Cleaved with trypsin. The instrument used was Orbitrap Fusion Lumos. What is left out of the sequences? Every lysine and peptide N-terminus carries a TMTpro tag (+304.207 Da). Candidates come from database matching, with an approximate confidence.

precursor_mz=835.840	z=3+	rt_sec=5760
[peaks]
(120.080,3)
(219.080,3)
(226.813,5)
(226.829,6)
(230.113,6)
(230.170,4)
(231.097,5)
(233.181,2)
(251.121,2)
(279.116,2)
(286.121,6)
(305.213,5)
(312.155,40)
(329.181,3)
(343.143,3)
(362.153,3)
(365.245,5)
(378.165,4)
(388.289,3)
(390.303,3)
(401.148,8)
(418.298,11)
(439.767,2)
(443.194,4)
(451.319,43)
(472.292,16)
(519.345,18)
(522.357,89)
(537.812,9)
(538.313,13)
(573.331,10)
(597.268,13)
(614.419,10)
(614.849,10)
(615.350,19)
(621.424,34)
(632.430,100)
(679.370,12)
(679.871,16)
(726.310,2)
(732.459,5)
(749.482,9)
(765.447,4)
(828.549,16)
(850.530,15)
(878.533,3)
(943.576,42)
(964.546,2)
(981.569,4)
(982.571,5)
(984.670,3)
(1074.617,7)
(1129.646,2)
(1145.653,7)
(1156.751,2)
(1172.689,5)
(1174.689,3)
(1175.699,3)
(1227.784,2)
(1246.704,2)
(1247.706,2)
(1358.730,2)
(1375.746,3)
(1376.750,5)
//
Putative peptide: IFEALESALATATKK, fairly confident
PTMs: only the fixed ones
Molecular formula: C96[13C]21H196N20[15N]6O32
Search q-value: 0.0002
Stretches of unproven order: F2-A4, E6-L9, T11-A12, T13-K14
Ion assignments: 451.319 y1, 418.298 b1, 305.213 intact tag, 765.447 b4, 120.080 imm F, 878.533 b5, 984.670 y3, 390.303 a1, 1227.784 y6, 1156.751 y5
Apparently also in the isolation window: LTIPVDMATEFMTQVAK (3+), giving 519.345 b2, 522.357 y2, 621.424 y3, 632.430 b3, 749.482 y4, 828.549 b5, 850.530 y5, 943.576 b6, 981.569 y6, 1074.617 b7, 1145.653 b8, 1246.704 b9, 1358.730 y9, 1375.746 b10